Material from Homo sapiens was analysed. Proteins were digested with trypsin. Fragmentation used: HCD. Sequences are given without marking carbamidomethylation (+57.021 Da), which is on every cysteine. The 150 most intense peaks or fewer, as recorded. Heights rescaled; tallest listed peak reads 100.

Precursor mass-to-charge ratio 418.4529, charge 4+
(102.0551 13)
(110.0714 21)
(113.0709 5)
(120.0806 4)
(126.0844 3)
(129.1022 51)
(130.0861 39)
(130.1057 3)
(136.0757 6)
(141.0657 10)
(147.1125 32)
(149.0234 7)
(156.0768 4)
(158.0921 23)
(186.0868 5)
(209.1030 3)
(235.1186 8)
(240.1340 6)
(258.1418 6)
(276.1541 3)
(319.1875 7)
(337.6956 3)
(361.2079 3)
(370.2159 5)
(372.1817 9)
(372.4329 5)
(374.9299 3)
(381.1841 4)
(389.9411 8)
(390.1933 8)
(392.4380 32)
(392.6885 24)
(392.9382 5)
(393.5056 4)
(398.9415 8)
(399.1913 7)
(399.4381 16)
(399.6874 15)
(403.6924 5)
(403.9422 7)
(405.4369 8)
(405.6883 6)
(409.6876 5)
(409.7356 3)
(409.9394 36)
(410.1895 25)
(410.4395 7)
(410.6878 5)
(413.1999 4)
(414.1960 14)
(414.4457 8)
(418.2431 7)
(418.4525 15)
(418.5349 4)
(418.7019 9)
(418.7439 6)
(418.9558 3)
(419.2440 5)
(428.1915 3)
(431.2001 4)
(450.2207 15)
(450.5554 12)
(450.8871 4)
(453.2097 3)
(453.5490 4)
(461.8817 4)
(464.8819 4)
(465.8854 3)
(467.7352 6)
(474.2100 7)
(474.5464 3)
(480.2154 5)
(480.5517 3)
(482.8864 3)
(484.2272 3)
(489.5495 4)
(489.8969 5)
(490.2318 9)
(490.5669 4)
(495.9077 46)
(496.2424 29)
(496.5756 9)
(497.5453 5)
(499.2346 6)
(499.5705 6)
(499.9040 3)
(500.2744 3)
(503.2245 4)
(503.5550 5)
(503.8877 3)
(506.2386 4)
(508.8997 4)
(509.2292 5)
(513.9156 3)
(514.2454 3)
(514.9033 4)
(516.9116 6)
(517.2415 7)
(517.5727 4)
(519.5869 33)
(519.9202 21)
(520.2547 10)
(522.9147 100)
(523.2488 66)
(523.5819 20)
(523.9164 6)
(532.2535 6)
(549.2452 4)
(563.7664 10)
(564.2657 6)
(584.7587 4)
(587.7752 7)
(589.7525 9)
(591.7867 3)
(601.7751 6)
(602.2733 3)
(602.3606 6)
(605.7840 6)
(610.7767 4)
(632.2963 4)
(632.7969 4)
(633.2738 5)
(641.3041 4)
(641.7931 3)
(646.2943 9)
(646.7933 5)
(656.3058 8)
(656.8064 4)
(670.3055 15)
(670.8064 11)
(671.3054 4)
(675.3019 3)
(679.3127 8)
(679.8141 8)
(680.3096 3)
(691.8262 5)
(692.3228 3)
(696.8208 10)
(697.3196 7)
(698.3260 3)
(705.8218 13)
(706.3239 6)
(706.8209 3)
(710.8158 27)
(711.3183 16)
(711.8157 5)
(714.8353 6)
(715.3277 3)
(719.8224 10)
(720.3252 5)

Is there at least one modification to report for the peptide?
No.

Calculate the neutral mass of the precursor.
The m/z less the proton mass (1.00728), all multiplied by 4, is 1669.782 Da.

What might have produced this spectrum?
NAHREEMERELEK - 0.99

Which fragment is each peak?
147.1125 [y1]; 276.1541 [y2]; 337.6956 [y5++]; 467.7352 [y7++]; 532.2535 [y8++]; 450.2207 [y10+++]; 495.9077 [y11+++]; 372.1817 [y11++++]; 519.5869 [y12+++]; 389.9411 [y12++++]; 186.0868 [b2]; 428.1915 [b10+++]; 508.8997 [b12+++]; 129.1022 [y1-H2O]; 130.0861 [y1-NH3]; 258.1418 [y2-H2O]; 500.2744 [y4-H2O]; 587.7752 [y9-H2O++]; 633.2738 [b10-NH3++]; 158.0921 [a2]; 414.1960 [parent-NH3++++]; 418.4525 [parent++++]; 102.0551 [immonium E]; 110.0714 [immonium H]; 130.1057 [y1-H2O isotope]; 372.4329 [y11++++ isotope]; 390.1933 [y12++++ isotope]; 414.4457 [parent-NH3++++ isotope]; 418.7019 [parent++++ isotope]; 418.9558 [parent++++ 2nd isotope]; 450.5554 [y10+++ isotope]; 450.8871 [y10+++ 2nd isotope]; 496.2424 [y11+++ isotope]; 496.5756 [y11+++ 2nd isotope]; 509.2292 [b12+++ isotope]; 519.9202 [y12+++ isotope]; 520.2547 [y12+++ 2nd isotope]